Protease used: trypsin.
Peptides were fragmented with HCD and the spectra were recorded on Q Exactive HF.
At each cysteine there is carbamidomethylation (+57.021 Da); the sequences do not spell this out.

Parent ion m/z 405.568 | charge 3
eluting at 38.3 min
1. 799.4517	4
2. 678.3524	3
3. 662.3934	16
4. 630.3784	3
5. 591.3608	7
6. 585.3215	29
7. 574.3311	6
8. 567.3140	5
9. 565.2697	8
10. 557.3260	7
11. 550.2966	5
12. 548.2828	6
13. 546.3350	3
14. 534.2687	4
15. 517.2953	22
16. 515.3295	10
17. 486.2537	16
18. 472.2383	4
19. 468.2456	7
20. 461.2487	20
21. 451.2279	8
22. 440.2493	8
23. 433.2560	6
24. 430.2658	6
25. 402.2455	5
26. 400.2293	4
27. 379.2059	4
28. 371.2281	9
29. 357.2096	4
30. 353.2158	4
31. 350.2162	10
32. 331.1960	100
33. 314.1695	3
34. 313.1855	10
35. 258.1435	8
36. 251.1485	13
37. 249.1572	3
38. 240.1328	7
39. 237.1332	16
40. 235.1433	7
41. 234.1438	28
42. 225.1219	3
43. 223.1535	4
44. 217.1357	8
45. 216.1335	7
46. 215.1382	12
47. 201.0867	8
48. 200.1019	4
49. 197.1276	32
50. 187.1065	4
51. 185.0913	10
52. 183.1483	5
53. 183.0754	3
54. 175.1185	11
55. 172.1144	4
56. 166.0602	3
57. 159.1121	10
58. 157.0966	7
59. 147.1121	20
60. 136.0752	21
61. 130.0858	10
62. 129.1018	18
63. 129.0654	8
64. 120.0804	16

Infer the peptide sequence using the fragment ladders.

Taking the precursor at m/z 405.568 with its charge of 3+, we get a neutral mass of 1213.682 Da.

y ladder as read from the C-terminus, with water plus a proton (19.018) as the base:
y1 147.1121: +128.0943 = K
y2 234.1438: +87.0317 = S
y3 331.1960: +97.0522 = P
y4 430.2658: +99.0698 = V
y5 517.2953: +87.0295 = S
y6 630.3784: +113.0831 = L/I
Step from the final y ion to the whole peptide (MH+): 584.31 = an unread stretch

Reading from the N-terminal end, the b series starts at a proton (1.007):
b2 258.1435: +257.1362 = a gap, perhaps A + W, or E + K, or R + T
b3 371.2281: +113.0846 = L/I
b4 486.2537: +115.0256 = D
b5 585.3215: +99.0678 = V

What the steps support is [257.1362]LDVLSVPSK; they leave the rest open. L stands for leucine or isoleucine, which have the same mass.

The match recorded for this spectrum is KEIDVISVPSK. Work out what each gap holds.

257.1362 Da is KE, whose residues add up to 257.138.
Peptide mass: 1213.692 Da (calculated).

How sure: very high, 99%
Ion assignments: 331.1960 (y3), 197.1276 (int(VP)), 585.3215 (b5), 234.1438 (y2), 517.2953 (y5), 147.1121 (y1), 129.1018 (y1-H2O), 486.2537 (b4), 130.0858 (y1-NH3), 185.0913 (int(PS)), 159.1121 (int(SV-CO)), 313.1855 (y3-H2O), 371.2281 (b3), 258.1435 (b2), 468.2456 (b4-H2O), 157.0966 (y3-H2O++), 557.3260 (a5), 216.1335 (y2-H2O), 240.1328 (b2-H2O), 430.2658 (y4), 567.3140 (b5-H2O), 187.1065 (int(SV)), 353.2158 (b3-H2O), 630.3784 (y6), 314.1695 (y3-NH3)
Further peaks fit a co-eluting peptide: AQSEHFINLR [z=3] - 175.1185 (y1), 200.1019 (b2), 402.2455 (y3), 515.3295 (y4), 662.3934 (y5), 799.4517 (y6)